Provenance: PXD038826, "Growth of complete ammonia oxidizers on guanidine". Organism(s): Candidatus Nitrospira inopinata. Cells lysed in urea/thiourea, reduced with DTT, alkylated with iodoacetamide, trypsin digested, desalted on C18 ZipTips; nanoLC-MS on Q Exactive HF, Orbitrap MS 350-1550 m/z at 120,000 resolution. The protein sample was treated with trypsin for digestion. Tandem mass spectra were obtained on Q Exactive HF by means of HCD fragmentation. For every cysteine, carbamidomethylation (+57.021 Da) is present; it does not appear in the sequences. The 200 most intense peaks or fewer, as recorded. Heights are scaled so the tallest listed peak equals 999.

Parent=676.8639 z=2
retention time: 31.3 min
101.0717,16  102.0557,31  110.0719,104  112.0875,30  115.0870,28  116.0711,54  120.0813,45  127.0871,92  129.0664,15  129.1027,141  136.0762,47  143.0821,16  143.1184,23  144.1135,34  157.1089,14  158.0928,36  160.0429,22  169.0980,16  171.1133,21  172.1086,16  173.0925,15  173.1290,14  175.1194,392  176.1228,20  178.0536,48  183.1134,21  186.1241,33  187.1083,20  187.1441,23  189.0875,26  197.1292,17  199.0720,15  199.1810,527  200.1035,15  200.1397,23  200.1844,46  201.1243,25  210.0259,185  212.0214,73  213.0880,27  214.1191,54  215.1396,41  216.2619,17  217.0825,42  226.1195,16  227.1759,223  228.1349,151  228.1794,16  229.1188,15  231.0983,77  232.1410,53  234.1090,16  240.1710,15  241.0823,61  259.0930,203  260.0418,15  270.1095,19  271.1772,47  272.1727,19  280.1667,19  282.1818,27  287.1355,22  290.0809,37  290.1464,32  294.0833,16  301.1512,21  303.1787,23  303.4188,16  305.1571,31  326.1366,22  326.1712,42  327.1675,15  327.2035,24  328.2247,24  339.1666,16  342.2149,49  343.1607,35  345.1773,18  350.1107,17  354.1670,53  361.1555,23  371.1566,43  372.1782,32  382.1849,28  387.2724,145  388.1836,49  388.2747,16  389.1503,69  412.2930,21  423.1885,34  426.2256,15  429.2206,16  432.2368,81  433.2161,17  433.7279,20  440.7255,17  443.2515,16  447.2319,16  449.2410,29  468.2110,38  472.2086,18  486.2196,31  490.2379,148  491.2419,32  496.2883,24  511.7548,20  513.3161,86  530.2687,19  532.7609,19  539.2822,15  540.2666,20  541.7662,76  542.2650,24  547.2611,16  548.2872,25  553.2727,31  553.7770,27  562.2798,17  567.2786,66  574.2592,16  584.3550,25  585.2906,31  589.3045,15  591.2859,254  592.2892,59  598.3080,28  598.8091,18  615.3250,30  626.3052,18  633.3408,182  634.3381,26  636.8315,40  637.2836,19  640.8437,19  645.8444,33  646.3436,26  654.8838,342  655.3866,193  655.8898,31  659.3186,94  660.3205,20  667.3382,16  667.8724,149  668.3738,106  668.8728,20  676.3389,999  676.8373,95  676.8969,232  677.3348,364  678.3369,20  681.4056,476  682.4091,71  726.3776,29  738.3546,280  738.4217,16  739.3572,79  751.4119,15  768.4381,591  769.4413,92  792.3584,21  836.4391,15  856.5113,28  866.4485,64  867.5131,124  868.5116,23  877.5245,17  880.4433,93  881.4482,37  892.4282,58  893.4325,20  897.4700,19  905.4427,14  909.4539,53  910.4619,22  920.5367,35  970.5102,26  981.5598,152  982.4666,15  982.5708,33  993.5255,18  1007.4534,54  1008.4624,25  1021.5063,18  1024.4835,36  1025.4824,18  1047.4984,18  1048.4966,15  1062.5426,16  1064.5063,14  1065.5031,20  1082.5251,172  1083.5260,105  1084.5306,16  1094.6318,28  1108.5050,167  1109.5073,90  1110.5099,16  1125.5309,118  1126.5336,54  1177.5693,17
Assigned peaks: y1 = 175.1194 | y2 = 232.1410 | y3 = 303.1787 | y5 = 513.3161 | y6 = 584.3550 | y7 = 681.4056 | y8 = 768.4381 | y9 = 867.5131 | y10 = 981.5598 | y11 = 1094.6318 | b2 = 259.0930 | b3 = 372.1782 | b4 = 486.2196 | b5 = 585.2906 | y1-H2O = 157.1089 | y1-NH3 = 158.0928 | y5-NH3 = 496.2883 | y8-NH3 = 751.4119 | b2-H2O = 241.0823 | b3-H2O = 354.1670 | b4-H2O = 468.2110 | b5-H2O = 567.2786 | a1 = 102.0557 | a2 = 231.0983 | int(APL) = 282.1818 | int(NVS) = 301.1512 | int(INV) = 327.2035 | Imm-R-NH3 = 112.0875 | y1 iso1 = 176.1228 | y7 iso1 = 682.4091 | y8 iso1 = 769.4413 | y9 iso1 = 868.5116 | y10 iso1 = 982.5708
Rank 1: EEINVSPAPLAGR
Certainty: 0.99
Bond coverage: 10 of 12 | Protein: Glucose/Sorbosone dehydrogenase domain-containing protein (NITINOP_0916, A0A0S4KN68) | Position in protein: 266-278 | Taxon: Candidatus Nitrospira | Precursor neutral mass: 1351.713 Da | Order not fixed by the main ion series: P9-L10